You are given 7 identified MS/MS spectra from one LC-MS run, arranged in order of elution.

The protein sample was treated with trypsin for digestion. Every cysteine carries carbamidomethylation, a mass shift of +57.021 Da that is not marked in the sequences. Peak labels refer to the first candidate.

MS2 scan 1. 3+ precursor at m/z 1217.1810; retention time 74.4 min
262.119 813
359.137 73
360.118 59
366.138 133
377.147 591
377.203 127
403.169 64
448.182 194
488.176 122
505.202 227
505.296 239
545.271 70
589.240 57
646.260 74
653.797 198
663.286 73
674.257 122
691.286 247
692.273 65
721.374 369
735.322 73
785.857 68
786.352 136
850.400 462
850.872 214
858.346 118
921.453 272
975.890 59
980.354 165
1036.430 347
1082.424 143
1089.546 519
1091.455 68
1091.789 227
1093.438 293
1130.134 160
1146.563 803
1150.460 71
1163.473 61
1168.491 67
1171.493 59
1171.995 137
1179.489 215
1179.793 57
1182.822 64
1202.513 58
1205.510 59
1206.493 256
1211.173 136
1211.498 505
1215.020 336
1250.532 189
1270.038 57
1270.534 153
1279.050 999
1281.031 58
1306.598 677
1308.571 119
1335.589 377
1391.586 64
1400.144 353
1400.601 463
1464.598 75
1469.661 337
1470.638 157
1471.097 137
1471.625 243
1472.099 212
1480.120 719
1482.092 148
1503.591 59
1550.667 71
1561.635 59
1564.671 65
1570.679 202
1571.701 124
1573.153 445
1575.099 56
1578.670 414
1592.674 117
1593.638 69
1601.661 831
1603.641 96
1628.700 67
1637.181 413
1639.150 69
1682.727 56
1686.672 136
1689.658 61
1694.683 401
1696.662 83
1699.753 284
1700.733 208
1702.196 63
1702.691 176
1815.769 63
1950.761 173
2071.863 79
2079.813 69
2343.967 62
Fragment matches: {"262.119": "b2", "359.137": "b3-H2O", "360.118": "b3-NH3", "377.147": "b3", "377.203": "y3", "448.182": "b4", "488.176": "b5-NH3", "505.202": "b5", "505.296": "y4", "545.271": "y10²⁺", "589.240": "WCEI internal", "653.797": "y12²⁺", "663.286": "a6", "674.257": "b6-NH3", "691.286": "b6", "721.374": "y6", "735.322": "y13²⁺", "785.857": "y14²⁺", "850.400": "y7", "921.453": "y8", "975.890": "b17²⁺", "980.354": "b8", "1036.430": "y18²⁺", "1082.424": "b19-NH3²⁺", "1089.546": "y10", "1093.438": "b9", "1130.134": "y30³⁺", "1146.563": "y11", "1150.460": "b10", "1163.473": "b20-H2O²⁺", "1171.493": "y20²⁺", "1171.995": "y20²⁺ iso1", "1206.493": "y21-NH3²⁺", "1211.173": "p-H2O³⁺", "1211.498": "p-NH3³⁺", "1215.020": "y21²⁺", "1250.532": "y22²⁺", "1270.038": "y23-H2O²⁺", "1270.534": "y23-NH3²⁺", "1279.050": "y23²⁺", "1306.598": "y12", "1335.589": "y24²⁺", "1391.586": "y25-NH3²⁺", "1469.661": "y13", "1471.097": "y26-H2O²⁺", "1471.625": "y26-NH3²⁺", "1480.120": "y26²⁺", "1550.667": "a14", "1561.635": "b14-NH3", "1564.671": "y27-NH3²⁺", "1570.679": "y14", "1573.153": "b28²⁺", "1578.670": "b14", "1592.674": "y28-H2O²⁺", "1601.661": "y28²⁺", "1628.700": "y29-NH3²⁺", "1637.181": "b29²⁺", "1682.727": "y15-NH3", "1694.683": "y30²⁺", "1699.753": "y15", "1950.761": "b17", "2071.863": "y18", "2079.813": "b18", "2343.967": "b20"}
ID: NFDAGWCEIGASRNPCDETYCGPAAESEKETK [near certain]
Formula: C151H225N43O57S3
Explained intensity: 78%
Protein: Carboxypeptidase B (CPB1, P15086)
Measured neutral mass: 3648.521 Da

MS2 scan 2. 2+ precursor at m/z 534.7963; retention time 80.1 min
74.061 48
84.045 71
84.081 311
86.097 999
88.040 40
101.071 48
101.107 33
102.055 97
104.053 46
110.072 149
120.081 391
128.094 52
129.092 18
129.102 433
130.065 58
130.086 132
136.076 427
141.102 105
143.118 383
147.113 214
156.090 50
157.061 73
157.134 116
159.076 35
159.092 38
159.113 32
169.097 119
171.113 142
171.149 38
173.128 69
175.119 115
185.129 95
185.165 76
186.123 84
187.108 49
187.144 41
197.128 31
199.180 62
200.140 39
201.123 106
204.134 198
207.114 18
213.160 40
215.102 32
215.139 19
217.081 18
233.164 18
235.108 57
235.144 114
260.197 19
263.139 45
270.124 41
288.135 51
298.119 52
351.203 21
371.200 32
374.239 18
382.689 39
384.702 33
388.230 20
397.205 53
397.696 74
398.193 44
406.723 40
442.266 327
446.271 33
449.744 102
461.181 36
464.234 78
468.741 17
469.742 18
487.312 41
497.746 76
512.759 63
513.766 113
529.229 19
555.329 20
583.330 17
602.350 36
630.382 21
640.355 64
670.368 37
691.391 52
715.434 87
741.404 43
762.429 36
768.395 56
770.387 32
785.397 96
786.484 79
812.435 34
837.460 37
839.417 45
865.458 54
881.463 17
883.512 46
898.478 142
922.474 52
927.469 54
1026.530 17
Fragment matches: {"84.081": "Imm-K-NH3", "86.097": "Imm-L/I", "88.040": "Imm-D", "101.107": "Imm-K", "120.081": "Imm-F", "129.102": "y1-H2O", "130.086": "y1-NH3", "136.076": "Imm-Y", "143.118": "a2", "147.113": "y1", "171.113": "b2", "186.123": "y2-H2O", "187.108": "y2-NH3", "204.134": "y2", "351.203": "y3", "449.744": "y7²⁺", "555.329": "b5", "670.368": "y5", "785.397": "y6", "837.460": "a7", "865.458": "b7", "898.478": "y7", "922.474": "b8"}
ID: GLLDRYFGK [near certain]
Formula: C50H77N13O13
Explained intensity: 51%
Measured neutral mass: 1067.578 Da

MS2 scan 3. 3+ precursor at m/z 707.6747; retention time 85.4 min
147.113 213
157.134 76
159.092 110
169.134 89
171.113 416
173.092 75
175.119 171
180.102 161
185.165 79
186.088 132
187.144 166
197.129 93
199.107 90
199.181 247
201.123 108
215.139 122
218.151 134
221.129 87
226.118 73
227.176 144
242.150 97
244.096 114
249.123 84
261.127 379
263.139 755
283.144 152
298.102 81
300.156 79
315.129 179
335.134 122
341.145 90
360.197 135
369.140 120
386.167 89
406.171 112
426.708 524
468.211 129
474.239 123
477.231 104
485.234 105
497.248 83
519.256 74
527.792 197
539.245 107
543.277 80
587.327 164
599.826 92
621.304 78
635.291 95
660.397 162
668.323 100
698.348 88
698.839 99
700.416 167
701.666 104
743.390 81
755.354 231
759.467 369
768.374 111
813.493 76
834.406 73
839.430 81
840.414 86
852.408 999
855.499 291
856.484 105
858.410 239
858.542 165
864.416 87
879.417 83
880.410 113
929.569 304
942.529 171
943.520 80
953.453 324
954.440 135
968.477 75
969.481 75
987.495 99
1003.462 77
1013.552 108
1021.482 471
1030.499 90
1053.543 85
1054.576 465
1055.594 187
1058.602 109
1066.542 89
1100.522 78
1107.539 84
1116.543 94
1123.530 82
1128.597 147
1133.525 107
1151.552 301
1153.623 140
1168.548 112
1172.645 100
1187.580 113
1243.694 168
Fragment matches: {"147.113": "y1", "171.113": "b2", "201.123": "y2-NH3", "218.151": "y2", "263.139": "b5-H2O²⁺", "300.156": "b3", "426.708": "y8²⁺", "477.231": "y9²⁺", "543.277": "b5", "668.323": "y6", "701.666": "p-H2O³⁺", "743.390": "b7", "755.354": "y7", "834.406": "y8-H2O", "840.414": "b8-H2O", "852.408": "y8", "858.410": "b8", "953.453": "y9", "1003.462": "b9-H2O", "1021.482": "b9", "1100.522": "y10", "1168.548": "b10"}
ID: LGEKDVTDYFTPSYDATAK [near certain]
Formula: C95H141N21O34
Explained intensity: 34%
Measured neutral mass: 2120.002 Da

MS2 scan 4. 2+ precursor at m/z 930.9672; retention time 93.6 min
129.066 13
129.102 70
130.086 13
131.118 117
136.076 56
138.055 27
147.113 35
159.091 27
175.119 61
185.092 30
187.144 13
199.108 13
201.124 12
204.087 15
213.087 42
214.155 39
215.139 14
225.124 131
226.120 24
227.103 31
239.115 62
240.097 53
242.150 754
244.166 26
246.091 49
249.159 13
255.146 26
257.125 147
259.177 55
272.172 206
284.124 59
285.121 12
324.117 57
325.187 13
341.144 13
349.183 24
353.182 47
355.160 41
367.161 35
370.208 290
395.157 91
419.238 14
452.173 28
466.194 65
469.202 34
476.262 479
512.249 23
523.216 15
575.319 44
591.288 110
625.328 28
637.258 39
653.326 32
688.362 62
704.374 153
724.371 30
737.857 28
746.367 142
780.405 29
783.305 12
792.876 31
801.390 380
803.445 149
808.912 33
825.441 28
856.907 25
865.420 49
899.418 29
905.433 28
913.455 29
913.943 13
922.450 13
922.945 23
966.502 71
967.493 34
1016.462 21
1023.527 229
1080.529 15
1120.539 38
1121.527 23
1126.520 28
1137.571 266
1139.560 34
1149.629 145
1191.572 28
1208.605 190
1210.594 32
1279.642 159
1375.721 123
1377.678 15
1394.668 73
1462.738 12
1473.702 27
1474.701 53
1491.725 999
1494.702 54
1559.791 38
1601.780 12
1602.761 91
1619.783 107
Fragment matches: {"136.076": "Imm-Y", "175.119": "y1", "185.092": "PD-CO internal", "213.087": "PD internal", "214.155": "a2", "225.124": "b2-NH3", "226.120": "QP internal", "242.150": "b2", "255.146": "y2-NH3", "257.125": "QQ internal", "272.172": "y2", "284.124": "PDA internal", "341.144": "QPD internal", "353.182": "b3-NH3", "355.160": "PDAA internal", "370.208": "b3", "419.238": "y3", "469.202": "QQPD internal", "476.262": "y4", "591.288": "y5", "625.328": "a6", "653.326": "b6", "704.374": "y6", "737.857": "y14-NH3²⁺", "746.367": "y14²⁺", "801.390": "y15-H2O²⁺", "803.445": "y7", "865.420": "y16-H2O²⁺", "922.450": "p-NH3²⁺", "922.945": "p-NH3²⁺ iso1", "966.502": "y8", "1023.527": "y9", "1120.539": "y10-NH3", "1137.571": "y10", "1191.572": "y11-NH3", "1208.605": "y11", "1279.642": "y12", "1394.668": "y13", "1473.702": "y14-H2O", "1474.701": "y14-NH3", "1491.725": "y14", "1601.780": "y15-H2O", "1602.761": "y15-NH3", "1619.783": "y15"}
ID: IQQPDAANGYVLDGFPR [near certain]
Formula: C83H125N23O26
Explained intensity: 75%
Measured neutral mass: 1859.920 Da

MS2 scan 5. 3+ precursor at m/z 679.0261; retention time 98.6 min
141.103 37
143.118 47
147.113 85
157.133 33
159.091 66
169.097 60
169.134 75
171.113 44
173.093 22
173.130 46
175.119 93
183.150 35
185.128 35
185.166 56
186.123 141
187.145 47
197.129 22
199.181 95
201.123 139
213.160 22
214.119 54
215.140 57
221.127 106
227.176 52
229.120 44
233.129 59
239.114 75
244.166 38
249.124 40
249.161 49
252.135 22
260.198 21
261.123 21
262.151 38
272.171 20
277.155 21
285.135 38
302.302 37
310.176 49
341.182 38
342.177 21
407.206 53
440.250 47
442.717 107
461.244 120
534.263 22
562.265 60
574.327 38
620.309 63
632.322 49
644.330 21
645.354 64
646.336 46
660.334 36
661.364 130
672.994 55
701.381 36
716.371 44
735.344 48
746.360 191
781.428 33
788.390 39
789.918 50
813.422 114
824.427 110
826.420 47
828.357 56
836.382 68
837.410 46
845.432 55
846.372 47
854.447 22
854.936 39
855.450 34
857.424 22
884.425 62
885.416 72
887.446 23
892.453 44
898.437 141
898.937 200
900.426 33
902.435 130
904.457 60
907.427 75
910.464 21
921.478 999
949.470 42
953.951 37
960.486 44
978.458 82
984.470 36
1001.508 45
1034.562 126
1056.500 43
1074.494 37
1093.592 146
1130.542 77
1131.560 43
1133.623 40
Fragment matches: {"175.119": "y1", "186.123": "a2", "214.119": "b2", "262.151": "y2", "341.182": "PATA internal", "342.177": "b3", "440.250": "PATAV internal", "461.244": "y8²⁺", "534.263": "a5", "562.265": "b5", "574.327": "y5", "644.330": "y6-NH3", "660.334": "PYSQAL internal", "661.364": "y6", "824.427": "y7", "884.425": "b9-H2O", "885.416": "b9-NH3", "902.435": "b9", "904.457": "y8-NH3", "921.478": "y8", "984.470": "b10-NH3", "1001.508": "b10", "1034.562": "y9", "1133.623": "y10"}
ID: NVQGYPATAVLPYSQALSR [near certain]
Formula: C91H143N25O28
Explained intensity: 38%
Measured neutral mass: 2034.056 Da

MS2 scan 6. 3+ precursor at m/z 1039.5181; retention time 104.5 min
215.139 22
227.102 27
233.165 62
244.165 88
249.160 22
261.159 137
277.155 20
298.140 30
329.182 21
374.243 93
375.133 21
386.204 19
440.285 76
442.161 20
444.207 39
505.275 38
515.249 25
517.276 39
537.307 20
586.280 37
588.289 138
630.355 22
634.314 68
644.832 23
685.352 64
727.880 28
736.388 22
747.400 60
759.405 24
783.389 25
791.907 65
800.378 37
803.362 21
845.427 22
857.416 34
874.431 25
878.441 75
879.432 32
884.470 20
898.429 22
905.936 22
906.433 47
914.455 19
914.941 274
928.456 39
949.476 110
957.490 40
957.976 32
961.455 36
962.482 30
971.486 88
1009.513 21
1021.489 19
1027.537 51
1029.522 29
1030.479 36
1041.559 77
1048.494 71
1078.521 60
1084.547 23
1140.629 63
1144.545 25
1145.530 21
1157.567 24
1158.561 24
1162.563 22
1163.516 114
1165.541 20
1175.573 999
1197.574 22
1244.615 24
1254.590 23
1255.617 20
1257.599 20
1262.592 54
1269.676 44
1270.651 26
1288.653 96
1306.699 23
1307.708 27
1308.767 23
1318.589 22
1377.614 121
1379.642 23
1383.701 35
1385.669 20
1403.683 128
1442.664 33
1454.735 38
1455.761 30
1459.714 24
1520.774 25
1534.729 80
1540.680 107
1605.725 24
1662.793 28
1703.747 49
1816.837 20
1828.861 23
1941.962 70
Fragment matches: {"227.102": "PE internal", "298.140": "PEA internal", "329.182": "b3", "375.133": "QMD internal", "444.207": "b4", "505.275": "y4", "515.249": "b5", "586.280": "b6", "588.289": "y10²⁺", "634.314": "y5", "644.832": "y11²⁺", "685.352": "b7", "727.880": "b14²⁺", "747.400": "y6", "783.389": "b15-NH3²⁺", "791.907": "b15²⁺", "800.378": "b8", "857.416": "b16²⁺", "878.441": "y7", "905.936": "b17-H2O²⁺", "906.433": "b17-NH3²⁺", "914.941": "b17²⁺", "949.476": "y8", "962.482": "b18-H2O²⁺", "971.486": "b18²⁺", "1009.513": "b10-H2O", "1027.537": "b10", "1078.521": "y9", "1084.547": "b20²⁺", "1140.629": "b11", "1157.567": "y10-H2O", "1158.561": "y10-NH3", "1175.573": "y10", "1257.599": "y22-NH3²⁺", "1269.676": "b12", "1270.651": "y11-H2O", "1288.653": "y11", "1383.701": "b13", "1385.669": "y12-H2O", "1403.683": "y12", "1454.735": "b14", "1534.729": "y13", "1662.793": "y14", "1828.861": "b17", "1941.962": "b18"}
ID: AKEDAAVDKVIENAQMDIPEAMIETQTR [near certain]
Formula: C130H218N36O48S2
Explained intensity: 61%
Measured neutral mass: 3115.532 Da

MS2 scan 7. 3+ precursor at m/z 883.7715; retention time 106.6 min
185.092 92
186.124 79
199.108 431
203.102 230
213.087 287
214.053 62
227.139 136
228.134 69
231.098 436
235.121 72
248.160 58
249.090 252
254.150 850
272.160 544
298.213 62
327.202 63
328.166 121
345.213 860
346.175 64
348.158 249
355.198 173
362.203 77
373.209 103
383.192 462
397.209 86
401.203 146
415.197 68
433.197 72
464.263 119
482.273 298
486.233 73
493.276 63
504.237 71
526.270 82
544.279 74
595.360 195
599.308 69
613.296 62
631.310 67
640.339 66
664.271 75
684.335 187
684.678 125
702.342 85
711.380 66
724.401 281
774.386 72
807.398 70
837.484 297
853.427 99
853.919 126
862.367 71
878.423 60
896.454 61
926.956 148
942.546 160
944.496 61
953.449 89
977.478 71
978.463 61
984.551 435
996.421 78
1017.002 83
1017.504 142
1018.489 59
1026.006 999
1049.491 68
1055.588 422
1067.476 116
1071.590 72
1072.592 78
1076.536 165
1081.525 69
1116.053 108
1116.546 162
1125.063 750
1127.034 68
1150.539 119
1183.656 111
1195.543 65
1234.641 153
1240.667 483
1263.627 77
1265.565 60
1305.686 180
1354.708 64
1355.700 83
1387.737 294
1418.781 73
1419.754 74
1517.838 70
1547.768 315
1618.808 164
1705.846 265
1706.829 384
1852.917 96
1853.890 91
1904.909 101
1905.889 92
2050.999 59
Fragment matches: {"199.108": "PT internal", "203.102": "TE-CO internal", "213.087": "TE-H2O internal", "231.098": "TE internal", "235.121": "HP internal", "248.160": "y2", "254.150": "b3-H2O", "272.160": "b3", "327.202": "y3-H2O", "328.166": "PTF-H2O internal", "345.213": "y3", "346.175": "PTF internal", "373.209": "a4", "383.192": "b4-H2O", "397.209": "PTPT internal", "401.203": "b4", "464.263": "y4-H2O", "482.273": "y4", "493.276": "LELH internal", "544.279": "PTPTF internal", "595.360": "y5", "599.308": "b6", "631.310": "PTPTFS internal", "724.401": "y6", "774.386": "y13²⁺", "837.484": "y7", "853.427": "y15²⁺", "926.956": "y16²⁺", "977.478": "y17²⁺", "984.551": "y8", "1017.002": "y18-H2O²⁺", "1017.504": "y18-NH3²⁺", "1026.006": "y18²⁺", "1055.588": "y9", "1076.536": "y19²⁺", "1116.053": "y20-H2O²⁺", "1116.546": "y20-NH3²⁺", "1125.063": "y20²⁺", "1183.656": "y10", "1240.667": "y11", "1387.737": "y12", "1547.768": "y13", "1618.808": "y14", "1705.846": "y15", "1852.917": "y16", "2050.999": "y18"}
ID: GITEPTPTFSACFGQAFLELHPTK [near certain]
Formula: C121H181N29O36S
Explained intensity: 69%
Measured neutral mass: 2648.293 Da